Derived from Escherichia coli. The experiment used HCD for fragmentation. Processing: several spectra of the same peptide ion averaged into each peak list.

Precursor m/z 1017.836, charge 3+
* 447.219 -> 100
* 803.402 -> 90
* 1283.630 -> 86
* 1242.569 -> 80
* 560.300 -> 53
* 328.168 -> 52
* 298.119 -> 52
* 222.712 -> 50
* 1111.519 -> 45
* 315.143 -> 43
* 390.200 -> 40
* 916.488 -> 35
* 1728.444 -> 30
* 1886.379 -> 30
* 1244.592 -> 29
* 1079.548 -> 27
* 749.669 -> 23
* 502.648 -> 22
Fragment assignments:
315.143 int. WQ
328.168 b3
390.200 y4
447.219 y5
560.300 y6
803.402 y8
916.488 y9
1079.548 y10
1111.519 b11
1242.569 b12
1283.630 y12
Call: PVMPGC(cam)LGLDAMWQLVGFYLGWLGGEGK
Confidence: strong, 90%
PTMs: carbamidomethylation on C6
Monoisotopic mass: 3050.4857 Da
From protein: 3-hydroxydecanoyl-[acyl-carrier-protein] dehydratase (fabA, P0A6Q3)
Residues: 76-103